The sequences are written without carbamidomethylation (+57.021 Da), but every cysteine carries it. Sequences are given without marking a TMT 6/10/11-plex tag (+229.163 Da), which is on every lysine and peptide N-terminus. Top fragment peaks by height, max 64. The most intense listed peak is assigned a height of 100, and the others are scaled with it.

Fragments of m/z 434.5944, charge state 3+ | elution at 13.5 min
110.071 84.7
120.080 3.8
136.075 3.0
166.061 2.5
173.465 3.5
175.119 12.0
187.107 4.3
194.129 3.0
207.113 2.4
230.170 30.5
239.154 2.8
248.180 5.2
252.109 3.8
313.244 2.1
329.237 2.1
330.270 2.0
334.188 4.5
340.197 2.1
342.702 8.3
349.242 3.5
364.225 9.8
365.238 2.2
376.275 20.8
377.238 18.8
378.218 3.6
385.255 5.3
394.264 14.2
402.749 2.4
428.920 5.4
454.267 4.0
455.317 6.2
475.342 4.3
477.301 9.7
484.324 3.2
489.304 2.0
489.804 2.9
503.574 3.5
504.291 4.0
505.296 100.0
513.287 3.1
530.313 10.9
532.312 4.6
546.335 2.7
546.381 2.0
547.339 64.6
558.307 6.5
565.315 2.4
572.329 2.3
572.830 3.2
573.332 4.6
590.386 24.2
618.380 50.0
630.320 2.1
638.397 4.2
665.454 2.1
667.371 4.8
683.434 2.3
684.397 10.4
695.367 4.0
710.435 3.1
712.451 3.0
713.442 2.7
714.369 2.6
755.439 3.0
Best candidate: FQIHNGK [good, 95%]
Mods: only the fixed ones | Molecular formula: C54[13C]8H98N14[15N]2O14 | Theoretical neutral mass: 1300.7658 Da | Precursor error: -3.4 ppm | From protein: Mitochondrial ribosomal protein s19-like protein (CTHT_0007620, G0RYR5) | Position in protein: 53-59 | Order not shown by the fragments: N5-G6
Ions assigned: 505.296 b2, 110.071 imm(H), 547.339 y3, 618.380 b3, 230.170 tag ion, 590.386 a3, 376.275 y1, 377.238 b1, 530.313 y3-NH3, 684.397 y4, 477.301 a2, 342.702 y4²⁺, 428.920 prec-NH3³⁺, 667.371 y4-NH3, 334.188 y4-NH3²⁺, 120.080 imm(F), 252.109 internal HN, 349.242 a1, 755.439 b4

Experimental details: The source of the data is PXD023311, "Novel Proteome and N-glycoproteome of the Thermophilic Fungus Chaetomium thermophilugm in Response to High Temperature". Species of origin: Thermochaetoides thermophila. The sample: strain: CGMCC 3.17990; material: mycelium; medium: CCM medium; time: 3 days growth; temperature: 30, 50 and 55 °C mixed in one TMT set; fraction: 5. The peptides come from proteins digested with trypsin. The instrument was Q Exactive Plus, and the fragmentation method was HCD.